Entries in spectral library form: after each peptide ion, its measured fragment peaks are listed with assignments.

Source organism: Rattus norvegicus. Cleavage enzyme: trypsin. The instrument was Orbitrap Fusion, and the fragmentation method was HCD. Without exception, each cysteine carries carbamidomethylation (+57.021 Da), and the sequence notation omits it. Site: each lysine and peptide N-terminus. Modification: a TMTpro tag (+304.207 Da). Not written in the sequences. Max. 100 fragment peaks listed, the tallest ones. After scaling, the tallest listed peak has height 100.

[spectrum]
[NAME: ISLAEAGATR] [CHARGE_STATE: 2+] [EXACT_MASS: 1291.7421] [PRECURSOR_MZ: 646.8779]
(1132.611 | 100)
(1138.631 | 62)
(1137.630 | 59)
(305.214 | 55) whole tag
(451.320 | 51)
(175.119 | 48) y1
(1135.625 | 47)
(475.262 | 44) y5
(230.170 | 39)
(173.500 | 38)
(875.458 | 33) y9
(420.239 | 30)
(418.299 | 27) b1
(505.330 | 24) b2
(1131.614 | 24)
(323.225 | 24)
(462.783 | 23)
(322.178 | 23)
(136.076 | 18)
(442.273 | 17)
(233.180 | 17)
(158.092 | 17) y1-NH3
(388.288 | 17)
(689.451 | 16) b4
(390.304 | 15) a1
(818.493 | 15) b5
(561.331 | 14)
(156.077 | 13)
(313.173 | 13)
(1120.610 | 12)
(566.347 | 12)
(433.273 | 12)
(618.414 | 12) b3
(1063.587 | 12)
(706.368 | 11)
(459.268 | 11)
(679.429 | 11)
(392.246 | 11)
(120.081 | 11)
(890.490 | 10)
(259.140 | 10) y2-NH3
(404.226 | 10) y4
(794.457 | 10)
(1114.592 | 10)
(541.302 | 9)
(159.092 | 9)
(454.269 | 9)
(599.317 | 9)
(946.551 | 8) b7
(378.719 | 8)
(256.151 | 8)
(633.389 | 8)
(788.426 | 8) y8
(248.194 | 8)
(207.643 | 7)
(232.177 | 7)
(675.339 | 7) y7
(1167.632 | 7)
(197.129 | 7)
(419.257 | 7)
(1165.624 | 6)
(988.536 | 6)
(265.156 | 6)
(213.087 | 6)
(348.257 | 6)
(637.381 | 6)
(643.347 | 6)
(411.724 | 6)
(750.467 | 6)
(414.277 | 6)
(445.771 | 6)
(272.172 | 6)
(729.343 | 6)
(147.113 | 6)
(309.164 | 5)
(299.175 | 5)
(218.149 | 5)
(429.253 | 5)
(201.123 | 5)
(173.150 | 5)
(548.373 | 5)
(221.640 | 5)
(499.278 | 5)
(1061.581 | 5)
(276.167 | 5) y2
(558.308 | 5)
(201.087 | 5)
(290.146 | 5)
(550.388 | 5)
(777.390 | 5)
(445.270 | 5)
(434.257 | 5)
(308.180 | 4)
(1017.589 | 4) b8
(637.868 | 4) prec-H2O^2
(406.242 | 4)
(773.455 | 4)
(282.218 | 4)
(1163.615 | 4)
(965.552 | 4)
Probability correct: 99%

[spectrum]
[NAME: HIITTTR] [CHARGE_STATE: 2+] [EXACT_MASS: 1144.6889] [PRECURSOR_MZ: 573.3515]
(990.578 | 100)
(985.560 | 100)
(442.273 | 84) b1
(989.575 | 70)
(175.119 | 68) y1
(988.571 | 61)
(984.560 | 59)
(555.357 | 52) b2
(704.430 | 30) y6
(414.278 | 25) a1
(668.442 | 23) b3
(591.346 | 21) y5
(376.243 | 20) b4-H2O^2
(259.140 | 19) y2-NH3
(551.338 | 17)
(305.214 | 16) whole tag
(478.262 | 15) y4
(973.556 | 15)
(278.182 | 15)
(230.170 | 14)
(841.489 | 14)
(916.533 | 14)
(158.092 | 13) y1-NH3
(968.538 | 13)
(334.724 | 12)
(173.501 | 11)
(946.552 | 11)
(276.167 | 11) y2
(564.346 | 9) prec-H2O^2
(967.540 | 9)
(223.155 | 9)
(401.239 | 9)
(527.362 | 9) a2
(941.533 | 8)
(360.188 | 8) y3-NH3
(971.550 | 8)
(320.727 | 8)
(377.214 | 7) y3
(221.640 | 7)
(417.761 | 7)
(1019.575 | 7)
(1015.560 | 7)
(395.219 | 7)
(461.235 | 7) y4-NH3
(233.180 | 7)
(185.092 | 7)
(1014.559 | 7)
(944.544 | 6)
(385.248 | 6) b4^2
(400.241 | 6)
(251.150 | 6)
(203.102 | 6)
(1017.568 | 6)
(514.323 | 6)
(640.447 | 6) a3
(914.526 | 5)
(394.221 | 5)
(940.535 | 5)
(288.155 | 5)
(508.305 | 5)
(913.523 | 5)
(241.130 | 5)
(769.490 | 5) b4
(513.324 | 4)
(346.224 | 4)
(434.257 | 4)
(282.134 | 4)
(751.478 | 4) b4-H2O
(264.185 | 4)
(326.195 | 4)
(898.509 | 4)
(852.527 | 3) b5-H2O
(364.234 | 3)
(286.140 | 3)
(175.108 | 3)
(232.177 | 3)
(366.227 | 3)
(216.134 | 3)
(929.537 | 3)
(359.203 | 3) y3-H2O
(342.177 | 3)
(373.244 | 3)
(468.285 | 3)
(173.150 | 3)
(144.077 | 3)
(287.158 | 3)
(157.108 | 3) y1-H2O
(687.403 | 3) y6-NH3
(660.404 | 3)
(467.224 | 3)
(367.223 | 3)
(213.110 | 3)
(398.230 | 3)
(512.321 | 3)
(260.160 | 3)
(486.328 | 3)
(227.175 | 3)
(659.367 | 3)
(443.225 | 3)
(1012.555 | 2)
Probability correct: 99%

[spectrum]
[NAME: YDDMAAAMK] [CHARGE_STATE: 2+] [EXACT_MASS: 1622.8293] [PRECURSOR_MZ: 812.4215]
(698.331 | 100) b3
(451.320 | 67) y1
(971.445 | 64) b6
(900.408 | 62) b5
(582.360 | 59) y2
(1042.482 | 56) b7
(653.397 | 51) y3
(829.371 | 49) b4
(230.170 | 42)
(583.304 | 40) b2
(468.277 | 38) b1
(305.214 | 34) whole tag
(724.434 | 34) y4
(1463.697 | 26)
(1468.718 | 26)
(926.512 | 24) y6
(795.471 | 22) y5
(173.498 | 22)
(440.283 | 21) a1
(1466.709 | 19)
(233.180 | 18)
(1173.524 | 15) b8
(1462.698 | 13)
(872.412 | 13) a5
(1041.537 | 12) y7
(232.177 | 12)
(1156.564 | 11) y8
(388.287 | 10)
(1319.626 | 9)
(943.448 | 8) a6
(801.377 | 8) a4
(1394.672 | 7)
(1448.689 | 5)
(173.503 | 5)
(1191.533 | 5)
(626.346 | 5)
(723.430 | 4)
(318.112 | 4) internal DMA
(803.416 | 4) prec-H2O^2
(362.102 | 3) internal DDM
(622.308 | 3)
(1391.672 | 3)
(248.194 | 3)
(345.158 | 3) internal MAAA
(1014.488 | 3) a7
(428.242 | 3)
(575.214 | 3)
(408.211 | 3)
(485.303 | 3)
(1145.527 | 3) a8
(176.160 | 3)
(504.176 | 3)
(178.167 | 3)
(495.270 | 3)
(433.138 | 3) internal DDMA
(882.347 | 3)
(173.149 | 3)
(304.230 | 3)
(492.261 | 3)
(429.187 | 3)
(1450.708 | 3)
(1361.164 | 3)
(1446.689 | 3)
(1445.681 | 3)
(421.225 | 3)
(1452.373 | 3)
(291.180 | 3)
(274.122 | 3) internal MAA
(456.844 | 2)
(204.273 | 2)
(426.236 | 2)
(639.034 | 2)
(317.752 | 2)
(291.909 | 2)
(249.804 | 2)
(644.021 | 2)
(395.261 | 2)
(472.592 | 2)
(250.369 | 2)
(174.924 | 2)
(183.708 | 2)
(244.830 | 2)
(396.094 | 2)
(251.084 | 2)
(462.348 | 2)
(358.069 | 2)
(318.994 | 2)
(201.450 | 2)
(203.225 | 2)
(187.283 | 2)
(135.414 | 2)
(285.877 | 2)
(169.401 | 2)
(136.076 | 2) imm(Y)
(159.150 | 2)
(190.636 | 2)
(141.531 | 2)
(150.788 | 2)
(157.407 | 2)
(123.812 | 2)
Probability correct: 99%

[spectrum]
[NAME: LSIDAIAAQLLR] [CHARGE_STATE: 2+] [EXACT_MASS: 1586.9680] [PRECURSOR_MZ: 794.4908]
(855.541 | 100) y8
(1427.838 | 95)
(1433.857 | 64)
(1430.852 | 56)
(1432.857 | 46)
(418.298 | 45) b1
(1170.683 | 40) y11
(175.119 | 36) y1
(804.478 | 34) b5
(733.442 | 31) b4
(305.214 | 29) whole tag
(1426.839 | 24)
(390.304 | 23) a1
(505.330 | 23) b2
(459.285 | 20)
(917.562 | 18) b6
(970.568 | 17) y9
(494.803 | 15)
(402.743 | 13)
(230.170 | 13)
(988.599 | 13) b7
(671.420 | 11) y6
(1410.816 | 11)
(1283.766 | 10)
(271.176 | 10) y2-NH3
(1409.818 | 10)
(1083.652 | 10) y10
(1413.830 | 9)
(233.180 | 8)
(1358.812 | 8)
(600.382 | 8) y5
(173.498 | 8)
(784.503 | 7) y7
(352.187 | 7)
(618.414 | 7) b3
(1187.694 | 7) b9
(717.483 | 6)
(1059.638 | 6) b8
(271.140 | 6) internal AAQ
(387.188 | 6) internal SIDA
(232.177 | 6)
(1356.806 | 6)
(1355.803 | 5)
(530.322 | 5)
(384.260 | 5) y3-NH3
(529.346 | 5) y4
(158.092 | 5) y1-NH3
(401.287 | 5) y3
(631.454 | 5)
(451.319 | 5)
(785.487 | 4) prec-H2O^2
(173.502 | 4)
(384.225 | 4) internal IAAQ
(200.103 | 4) internal AQ
(1458.847 | 4)
(288.203 | 4) y2
(213.087 | 4)
(487.320 | 4) b2-H2O
(120.081 | 4)
(1455.835 | 4)
(590.420 | 4) a3
(313.187 | 4) internal AQL
(1460.848 | 4)
(630.451 | 4)
(304.230 | 4)
(532.386 | 4)
(500.273 | 3)
(197.128 | 3)
(316.150 | 3) internal SID
(341.146 | 3)
(348.256 | 3)
(227.176 | 3) internal LL
(436.281 | 3)
(241.155 | 3)
(512.319 | 3) y4-NH3
(568.346 | 3)
(269.150 | 3)
(404.282 | 3)
(136.076 | 3)
(913.604 | 3)
(185.128 | 3) internal AI
(841.586 | 3)
(531.382 | 3)
(840.588 | 3)
(367.224 | 3)
(212.103 | 3)
(407.772 | 3)
(654.393 | 3) y6-NH3
(199.180 | 3) internal LL-CO
(1300.787 | 2) b10
(300.155 | 2) internal IDA
(605.403 | 2)
(442.230 | 2)
(248.193 | 2)
(211.144 | 2)
(256.166 | 2) internal AIA
(553.298 | 2)
(494.306 | 2)
(604.399 | 2)
(889.569 | 2) a6
Probability correct: 99%